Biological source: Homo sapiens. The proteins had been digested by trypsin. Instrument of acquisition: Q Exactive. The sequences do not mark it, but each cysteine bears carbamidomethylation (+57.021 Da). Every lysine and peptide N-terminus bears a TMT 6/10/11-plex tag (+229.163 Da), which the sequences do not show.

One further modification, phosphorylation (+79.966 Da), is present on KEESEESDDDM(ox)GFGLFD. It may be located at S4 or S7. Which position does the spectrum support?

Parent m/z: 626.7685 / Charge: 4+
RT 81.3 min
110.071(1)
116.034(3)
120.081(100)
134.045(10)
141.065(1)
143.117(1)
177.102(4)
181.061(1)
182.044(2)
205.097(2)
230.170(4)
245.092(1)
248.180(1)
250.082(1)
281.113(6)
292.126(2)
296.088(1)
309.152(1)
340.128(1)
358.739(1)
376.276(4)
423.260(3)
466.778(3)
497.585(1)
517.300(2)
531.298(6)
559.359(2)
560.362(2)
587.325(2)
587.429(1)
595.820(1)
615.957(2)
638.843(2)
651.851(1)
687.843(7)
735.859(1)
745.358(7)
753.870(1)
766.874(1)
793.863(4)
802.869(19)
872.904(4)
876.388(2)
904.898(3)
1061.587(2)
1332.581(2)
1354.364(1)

When tested against b4²⁺ at 466.778, b5²⁺ at 531.298 and b5 at 1061.587, the placement at S7 holds and the placement at S4 does not. The peptide is KEESEES(ph)DDDM(ox)GFGLFD, with the modification on S7.

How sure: 99%
Ion assignments: 116.034 -> y1-H2O, 120.081 -> immonium F, 134.045 -> y1, 177.102 -> GF-CO internal, 205.097 -> GF internal, 230.170 -> whole tag, 281.113 -> y2, 358.739 -> b2²⁺, 423.260 -> b3²⁺, 466.778 -> b4²⁺, 531.298 -> b5²⁺, 587.429 -> b1, 595.820 -> b6²⁺, 687.843 -> b8-H3PO4²⁺, 745.358 -> b9-H3PO4²⁺, 802.869 -> b10-H3PO4²⁺, 876.388 -> b11-H3PO4²⁺, 904.898 -> b12-H3PO4²⁺, 1061.587 -> b5